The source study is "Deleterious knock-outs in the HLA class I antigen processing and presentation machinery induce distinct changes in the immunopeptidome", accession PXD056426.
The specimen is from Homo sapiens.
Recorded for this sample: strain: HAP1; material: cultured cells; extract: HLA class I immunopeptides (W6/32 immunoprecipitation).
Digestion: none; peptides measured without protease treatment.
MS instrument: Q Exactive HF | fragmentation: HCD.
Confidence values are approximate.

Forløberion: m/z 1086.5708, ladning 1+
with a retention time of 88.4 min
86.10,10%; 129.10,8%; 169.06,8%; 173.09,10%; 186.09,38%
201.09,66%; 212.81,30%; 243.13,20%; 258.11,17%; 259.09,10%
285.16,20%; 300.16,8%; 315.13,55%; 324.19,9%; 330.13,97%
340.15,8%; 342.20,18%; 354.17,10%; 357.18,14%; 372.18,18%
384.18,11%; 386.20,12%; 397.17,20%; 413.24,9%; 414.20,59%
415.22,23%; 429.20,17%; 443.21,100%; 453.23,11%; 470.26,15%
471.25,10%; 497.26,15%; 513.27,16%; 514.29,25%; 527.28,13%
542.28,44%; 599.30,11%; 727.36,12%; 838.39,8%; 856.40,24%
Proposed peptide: AEELVGQEVL
ID confidence: 99%
PTMs: none
Calculated monoisotopic mass: 1085.5605 Da
Error: +2.8 ppm
Explained intensity: 80%
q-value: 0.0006
Fragment matches: b4 = 443.21 | b3 = 330.13 | b2 = 201.09 | internal VGQE = 414.20 | internal GQE = 315.13 | b5 = 542.28 | internal GQ = 186.09 | a5 = 514.29 | b8 = 856.40 | a4 = 415.22 | internal EL = 243.13 | internal VGQ = 285.16 | y3-H2O = 342.20 | internal EEL = 372.18 | internal QE = 258.11 | y4-H2O = 470.26 | internal QEV = 357.18 | y5-H2O = 527.28 | b7 = 727.36 | b6 = 599.30 | internal EEL-H2O = 354.17 | internal EE = 259.09 | internal EELV = 471.25 | a2 = 173.09 | imm(L/I) = 86.10 | b8-H2O = 838.39